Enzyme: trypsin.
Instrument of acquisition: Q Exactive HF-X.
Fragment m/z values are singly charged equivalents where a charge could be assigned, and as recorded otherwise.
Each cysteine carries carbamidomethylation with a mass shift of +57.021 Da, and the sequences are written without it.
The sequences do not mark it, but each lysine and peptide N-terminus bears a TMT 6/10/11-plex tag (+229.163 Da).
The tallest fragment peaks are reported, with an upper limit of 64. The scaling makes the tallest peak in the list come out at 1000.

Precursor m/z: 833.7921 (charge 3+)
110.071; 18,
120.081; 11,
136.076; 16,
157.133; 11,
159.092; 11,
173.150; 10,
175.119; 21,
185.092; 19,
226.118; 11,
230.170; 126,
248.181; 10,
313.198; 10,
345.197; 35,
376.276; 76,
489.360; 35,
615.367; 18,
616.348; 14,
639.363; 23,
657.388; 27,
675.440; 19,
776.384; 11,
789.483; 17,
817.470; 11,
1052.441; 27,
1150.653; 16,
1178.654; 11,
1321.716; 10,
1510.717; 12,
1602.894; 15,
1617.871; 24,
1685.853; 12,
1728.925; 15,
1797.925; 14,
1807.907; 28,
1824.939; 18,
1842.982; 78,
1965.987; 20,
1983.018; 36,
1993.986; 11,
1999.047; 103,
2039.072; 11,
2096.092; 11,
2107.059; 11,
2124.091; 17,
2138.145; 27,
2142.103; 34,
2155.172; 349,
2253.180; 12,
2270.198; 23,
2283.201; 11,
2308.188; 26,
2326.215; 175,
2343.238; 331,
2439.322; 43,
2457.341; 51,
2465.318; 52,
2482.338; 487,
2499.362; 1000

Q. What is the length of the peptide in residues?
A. It contains 17 residues.

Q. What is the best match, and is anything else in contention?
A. DVGRPQPGRENFQNWLK
Reliability: firm, 99%
Competing matches: none

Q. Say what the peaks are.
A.
- p, 2499.362
- y(16), 2155.172
- intact tag, 230.170
- y(13), 1842.982
- y(1), 376.276
- b(1), 345.197
- y(2), 489.360
- b(14)-17, 1807.907
- y(16)-17, 2138.145
- b(4), 657.388
- y(11), 1617.871
- y(3), 675.440
- b(14), 1824.939
- y(4), 789.483
- b(16), 2124.091
- imm W, 159.092
- a(16), 2096.092
- imm F, 120.081
- y(15)-17, 2039.072
- y(7), 1178.654
- b(15)-17, 1993.986
- b(16)-17, 2107.059
- b(10), 1321.716
- internal VGR, 313.198